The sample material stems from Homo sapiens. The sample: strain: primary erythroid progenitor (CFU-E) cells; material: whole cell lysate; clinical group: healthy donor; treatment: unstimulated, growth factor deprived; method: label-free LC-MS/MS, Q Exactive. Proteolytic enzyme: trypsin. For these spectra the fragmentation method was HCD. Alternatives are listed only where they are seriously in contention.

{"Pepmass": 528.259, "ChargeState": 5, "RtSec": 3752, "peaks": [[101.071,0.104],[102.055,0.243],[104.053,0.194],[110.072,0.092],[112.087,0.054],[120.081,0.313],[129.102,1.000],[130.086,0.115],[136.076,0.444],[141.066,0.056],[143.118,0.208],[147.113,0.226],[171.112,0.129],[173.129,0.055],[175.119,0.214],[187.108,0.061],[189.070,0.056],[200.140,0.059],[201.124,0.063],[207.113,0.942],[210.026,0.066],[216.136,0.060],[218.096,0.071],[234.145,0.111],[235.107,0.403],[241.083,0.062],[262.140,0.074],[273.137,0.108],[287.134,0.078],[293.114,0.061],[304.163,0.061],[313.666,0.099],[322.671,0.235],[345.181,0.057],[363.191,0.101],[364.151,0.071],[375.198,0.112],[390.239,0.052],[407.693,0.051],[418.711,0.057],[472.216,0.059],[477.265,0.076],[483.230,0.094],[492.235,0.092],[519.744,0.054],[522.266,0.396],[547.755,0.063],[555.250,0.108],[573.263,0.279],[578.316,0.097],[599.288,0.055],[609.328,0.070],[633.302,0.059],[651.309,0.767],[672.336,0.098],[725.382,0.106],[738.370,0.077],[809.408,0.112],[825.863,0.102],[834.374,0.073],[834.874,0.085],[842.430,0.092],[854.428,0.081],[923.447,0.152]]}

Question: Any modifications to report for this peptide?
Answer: No.

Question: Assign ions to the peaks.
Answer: 147.113 [y1 +K], 262.140 [y2 +D], 390.239 [y3 +K], 477.265 [y4 +S], 578.316 [y5 +T], 725.382 [y6 +F], 363.191 [y6^2], 854.428 [y7 +E], 492.235 [y8^2 +E], 834.374 [y14^2], 599.288 [y15^3 +K], 472.216 [b4], 573.263 [b5 +T], 287.134 [b5^2], 672.336 [b6 +V], 842.430 [b8 +AV], 129.102 [y1-H2O], 130.086 [y1-NH3], 187.108 [y3-NH3^2], 418.711 [y7-H2O^2], 483.230 [y8-H2O^2], 547.755 [y9-H2O^2], 825.863 [y14-NH3^2], 555.250 [b5-H2O], 102.055 [imm E], 112.087 [imm R-NH3], 120.081 [imm F], 834.874 [y14^2 13C]

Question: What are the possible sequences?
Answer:
1. ADRETVAVKPTENNEEEFTSKDK (confidence 0.99)

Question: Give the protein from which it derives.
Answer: Eukaryotic translation initiation factor 5B (EIF5B, O60841), residues 74 to 96.